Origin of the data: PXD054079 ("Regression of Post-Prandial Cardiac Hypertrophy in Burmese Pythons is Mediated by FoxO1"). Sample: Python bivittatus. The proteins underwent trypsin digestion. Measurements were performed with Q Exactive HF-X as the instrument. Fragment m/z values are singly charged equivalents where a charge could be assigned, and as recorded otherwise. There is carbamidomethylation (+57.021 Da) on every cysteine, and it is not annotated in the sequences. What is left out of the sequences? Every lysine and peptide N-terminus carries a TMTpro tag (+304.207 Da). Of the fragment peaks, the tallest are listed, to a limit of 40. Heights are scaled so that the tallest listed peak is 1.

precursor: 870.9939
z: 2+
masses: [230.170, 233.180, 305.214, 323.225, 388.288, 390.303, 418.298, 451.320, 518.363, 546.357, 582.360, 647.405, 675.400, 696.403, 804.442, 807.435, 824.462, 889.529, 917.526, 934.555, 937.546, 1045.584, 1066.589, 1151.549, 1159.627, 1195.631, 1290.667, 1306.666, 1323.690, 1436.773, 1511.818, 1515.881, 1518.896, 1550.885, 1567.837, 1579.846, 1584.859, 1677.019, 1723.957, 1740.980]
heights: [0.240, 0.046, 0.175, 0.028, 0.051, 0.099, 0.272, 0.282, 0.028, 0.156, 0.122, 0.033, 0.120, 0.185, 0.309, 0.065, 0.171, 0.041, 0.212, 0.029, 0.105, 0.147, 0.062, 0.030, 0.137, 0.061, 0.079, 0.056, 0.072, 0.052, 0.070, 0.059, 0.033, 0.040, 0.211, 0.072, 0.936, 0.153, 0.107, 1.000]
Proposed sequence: LQEEIQNMK (prob. 99%)
PTMs: only the fixed ones
Elemental formula: C63[13C]14H131N15[15N]4O23S
Mass error: -0.3 ppm
Explained intensity: 65%
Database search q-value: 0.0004
Species: Python bivittatus
Residues the ladder does not order: none
Ions assigned: tag ion at 305.214, a1 at 390.303, b1 at 418.298, y1 at 451.320, a2 at 518.363, b2 at 546.357, y2 at 582.360, a3 at 647.405, b3 at 675.400, y3 at 696.403, b4 at 804.442, y4-NH3 at 807.435, y4 at 824.462, a5 at 889.529, b5 at 917.526, y5 at 937.546, b6 at 1045.584, y6 at 1066.589, b7 at 1159.627, y7 at 1195.631, b8 at 1290.667, y8-NH3 at 1306.666, y8 at 1323.690, p at 1740.980